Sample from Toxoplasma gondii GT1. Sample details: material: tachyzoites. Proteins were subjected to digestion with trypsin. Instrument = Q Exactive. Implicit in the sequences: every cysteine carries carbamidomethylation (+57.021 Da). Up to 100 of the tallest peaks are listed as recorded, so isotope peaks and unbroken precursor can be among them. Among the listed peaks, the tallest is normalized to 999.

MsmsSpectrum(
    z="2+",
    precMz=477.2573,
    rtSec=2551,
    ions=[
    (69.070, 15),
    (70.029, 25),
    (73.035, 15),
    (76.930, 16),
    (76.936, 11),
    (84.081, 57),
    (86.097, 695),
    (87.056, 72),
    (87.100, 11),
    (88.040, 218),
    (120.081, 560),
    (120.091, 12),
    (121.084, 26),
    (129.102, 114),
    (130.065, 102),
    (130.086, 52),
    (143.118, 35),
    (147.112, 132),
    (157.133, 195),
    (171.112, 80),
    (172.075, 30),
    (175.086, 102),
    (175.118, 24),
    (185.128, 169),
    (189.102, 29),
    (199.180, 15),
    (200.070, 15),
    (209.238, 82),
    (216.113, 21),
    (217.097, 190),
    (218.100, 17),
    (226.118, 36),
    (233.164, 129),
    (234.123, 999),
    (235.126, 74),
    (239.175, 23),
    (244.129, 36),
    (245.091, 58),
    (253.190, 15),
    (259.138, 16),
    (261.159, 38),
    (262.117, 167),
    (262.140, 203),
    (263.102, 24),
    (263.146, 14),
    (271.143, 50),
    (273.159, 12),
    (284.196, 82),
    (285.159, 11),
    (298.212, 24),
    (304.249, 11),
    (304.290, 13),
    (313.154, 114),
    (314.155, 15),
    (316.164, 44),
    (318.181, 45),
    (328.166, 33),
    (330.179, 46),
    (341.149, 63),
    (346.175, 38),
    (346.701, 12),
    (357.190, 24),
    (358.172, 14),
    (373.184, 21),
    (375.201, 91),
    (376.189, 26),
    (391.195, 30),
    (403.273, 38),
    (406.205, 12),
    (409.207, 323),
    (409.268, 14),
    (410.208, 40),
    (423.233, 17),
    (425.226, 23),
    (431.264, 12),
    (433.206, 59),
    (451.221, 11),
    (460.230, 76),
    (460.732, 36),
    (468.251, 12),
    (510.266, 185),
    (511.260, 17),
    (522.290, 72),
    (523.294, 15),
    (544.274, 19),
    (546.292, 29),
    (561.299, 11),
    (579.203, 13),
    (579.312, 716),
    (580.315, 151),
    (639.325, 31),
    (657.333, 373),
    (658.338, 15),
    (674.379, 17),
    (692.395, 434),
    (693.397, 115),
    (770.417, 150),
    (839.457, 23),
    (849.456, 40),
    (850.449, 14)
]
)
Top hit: NFIGLFDK
Confidence in the match: 0.99
Modifications: none
Chemical formula: C46H68N10O12
Calculated monoisotopic mass: 952.5018 Da
Intensity explained: 68%
Source protein: Peptidyl-prolyl cis-trans isomerase (TGGT1_221210, A0A125YG57)
Location: 54-61
Assignments:
mz,ion
84.081,imm K-NH3
86.097,imm L/I
87.056,a1
87.100,imm L/I isotope
88.040,imm D
120.081,imm F
121.084,imm F isotope
129.102,y1-H2O
130.086,y1-NH3
143.118,int IG-CO
147.112,y1
171.112,int IG
233.164,int FI-CO
234.123,a2
235.126,a2 isotope
244.129,y2-H2O
245.091,b2-NH3
261.159,int FI
262.117,b2
262.140,y2
263.102,int FD
263.146,y2 isotope
284.196,int IGL
318.181,int FIG
346.701,y6++
357.190,b3-H2O
358.172,b3-NH3
375.201,b3
391.195,y3-H2O
409.207,y3
410.208,y3 isotope
431.264,int FIGL
433.206,int GLFD
468.251,p-H2O++
522.290,y4
523.294,y4 isotope
561.299,y5-H2O
579.312,y5
580.315,y5 isotope
674.379,y6-H2O
692.395,y6
693.397,y6 isotope
839.457,y7
Likely interfering peptide: ALIFSFTR, charge 2, m/z 477.77; its peaks: y1 175.118, b2 185.128, b3 298.212, y3 423.233, y4 510.266, y5 657.333, y6 770.417